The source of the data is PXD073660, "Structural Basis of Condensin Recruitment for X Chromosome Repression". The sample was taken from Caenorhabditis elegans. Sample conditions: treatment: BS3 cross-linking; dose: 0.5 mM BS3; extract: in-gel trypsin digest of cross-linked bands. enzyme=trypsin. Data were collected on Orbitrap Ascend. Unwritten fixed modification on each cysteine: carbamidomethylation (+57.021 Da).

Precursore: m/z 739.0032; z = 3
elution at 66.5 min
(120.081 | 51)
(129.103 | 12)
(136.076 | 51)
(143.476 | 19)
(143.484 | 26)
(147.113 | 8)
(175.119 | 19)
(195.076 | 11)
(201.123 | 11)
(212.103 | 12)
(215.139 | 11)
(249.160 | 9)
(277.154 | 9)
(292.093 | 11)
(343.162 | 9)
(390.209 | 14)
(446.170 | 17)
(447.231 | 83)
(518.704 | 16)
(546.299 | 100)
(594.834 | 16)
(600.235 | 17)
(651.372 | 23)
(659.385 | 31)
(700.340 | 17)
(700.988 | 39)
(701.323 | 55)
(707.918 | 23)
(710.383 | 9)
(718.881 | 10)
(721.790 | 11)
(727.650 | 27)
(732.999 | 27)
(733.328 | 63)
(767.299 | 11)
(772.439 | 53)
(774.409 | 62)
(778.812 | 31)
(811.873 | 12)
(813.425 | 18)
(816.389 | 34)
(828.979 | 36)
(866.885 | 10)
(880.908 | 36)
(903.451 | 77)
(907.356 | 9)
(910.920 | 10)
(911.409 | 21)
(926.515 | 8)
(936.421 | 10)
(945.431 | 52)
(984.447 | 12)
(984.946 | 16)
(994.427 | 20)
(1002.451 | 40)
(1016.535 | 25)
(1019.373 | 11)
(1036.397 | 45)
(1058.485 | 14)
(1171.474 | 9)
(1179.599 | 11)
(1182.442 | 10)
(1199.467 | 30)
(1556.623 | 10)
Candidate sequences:
* NPNEEGMLEYIEDIVGTNR plus a sodium ion in place of a proton (+21.982 Da), site not determined	0.90
From protein: Chromosome condensation protein dpy-27 (dpy-27, P48996) | Observed mass: 2213.988 Da
What each peak is:
Imm-Y	136.076
y(1)+	175.119
b(2)-NH3+	195.076
b(2)+	212.103
internal YI-CO	249.160
internal YI	277.154
y(3)+	390.209
y(4)+	447.231
y(5)+	546.299
y(6)+	659.385
y(18)+++	700.988
y(18)+++ isotope	701.323
precursor-H2O+++	732.999
precursor-NH3+++	733.328
y(7)+	774.409
y(14)++	816.389
y(15)++	880.908
y(8)+	903.451
y(16)-H2O++	936.421
y(16)++	945.431
y(17)++	1002.451
y(9)+	1016.535
b(9)-NH3+	1019.373
b(9)+	1036.397
a(10)+	1171.474
y(10)+	1179.599
b(10)-NH3+	1182.442
b(10)+	1199.467
b(13)+	1556.623